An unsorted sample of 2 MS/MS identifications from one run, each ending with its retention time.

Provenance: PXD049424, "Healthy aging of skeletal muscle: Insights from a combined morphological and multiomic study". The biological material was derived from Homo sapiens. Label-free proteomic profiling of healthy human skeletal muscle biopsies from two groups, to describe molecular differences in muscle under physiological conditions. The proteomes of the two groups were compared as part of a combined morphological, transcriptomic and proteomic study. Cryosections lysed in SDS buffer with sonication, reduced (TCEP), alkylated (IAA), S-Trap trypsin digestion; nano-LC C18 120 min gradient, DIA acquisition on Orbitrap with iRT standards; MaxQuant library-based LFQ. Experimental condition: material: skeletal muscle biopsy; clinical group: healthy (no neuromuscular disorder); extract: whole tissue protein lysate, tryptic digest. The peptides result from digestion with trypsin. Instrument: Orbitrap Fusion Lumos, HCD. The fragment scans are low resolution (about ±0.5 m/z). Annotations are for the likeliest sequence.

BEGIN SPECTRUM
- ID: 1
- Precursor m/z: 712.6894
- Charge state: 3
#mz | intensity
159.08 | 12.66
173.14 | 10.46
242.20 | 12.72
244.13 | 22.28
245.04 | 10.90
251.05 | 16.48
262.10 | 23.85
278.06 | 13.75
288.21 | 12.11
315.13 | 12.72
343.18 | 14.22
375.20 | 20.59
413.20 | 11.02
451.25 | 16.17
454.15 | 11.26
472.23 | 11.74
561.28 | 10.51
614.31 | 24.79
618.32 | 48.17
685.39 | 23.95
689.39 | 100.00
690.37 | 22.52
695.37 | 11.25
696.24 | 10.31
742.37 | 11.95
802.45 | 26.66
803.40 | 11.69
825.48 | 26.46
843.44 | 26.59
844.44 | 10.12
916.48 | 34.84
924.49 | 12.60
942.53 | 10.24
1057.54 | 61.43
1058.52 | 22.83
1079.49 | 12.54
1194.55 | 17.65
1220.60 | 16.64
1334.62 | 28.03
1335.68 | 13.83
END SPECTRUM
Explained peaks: imm(W) 159.08, a2 173.14, y2-H2O 244.13, y2 262.10, b6²⁺ 343.18, y3 375.20, b4 451.25, b9²⁺ 472.23, y4 561.28, b5 614.31, y5 618.32, b6 685.39, y6 689.39, y6+i 690.37, b7 742.37, y7 802.45, y7+i 803.40, b8-H2O 825.48, b8 or y15²⁺ 843.44, y8 916.48, b9-H2O 924.49, b9 942.53, b10 1057.54, b10+i 1058.52, y9 1079.49, y10 1194.55, b11 1220.60, b12 1334.62, b12+i 1335.68
Leading candidate: SLIHYAGTVDYNIAGWLDK [90%]
RT: 72.4 min

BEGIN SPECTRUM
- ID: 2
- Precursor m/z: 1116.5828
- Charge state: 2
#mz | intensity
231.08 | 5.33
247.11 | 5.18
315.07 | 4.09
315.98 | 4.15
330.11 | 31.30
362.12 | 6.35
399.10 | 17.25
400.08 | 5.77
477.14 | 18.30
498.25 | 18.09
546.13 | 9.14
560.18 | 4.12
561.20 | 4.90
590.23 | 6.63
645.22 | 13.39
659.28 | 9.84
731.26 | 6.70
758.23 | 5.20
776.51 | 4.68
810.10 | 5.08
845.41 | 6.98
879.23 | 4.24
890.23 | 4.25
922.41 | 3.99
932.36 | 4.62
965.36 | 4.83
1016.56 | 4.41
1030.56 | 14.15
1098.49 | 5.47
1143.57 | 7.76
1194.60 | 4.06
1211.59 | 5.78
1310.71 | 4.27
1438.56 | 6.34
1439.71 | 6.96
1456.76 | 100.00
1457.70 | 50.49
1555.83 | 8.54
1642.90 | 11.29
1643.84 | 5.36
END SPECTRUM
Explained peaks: b2 231.08, b3 330.11, b4 477.14, y5 561.20, b5 590.23, b6-H2O 659.28, y7 731.26, b7-H2O 758.23, b7 776.51, y10 1030.56, y11 1143.57, y14-NH3 1439.71, y14 1456.76, y14+i 1457.70, y15 1555.83, y16 1642.90
Leading candidate: DDVFLSVPCILGQNGISDLVK [99%]
RT: 108.1 min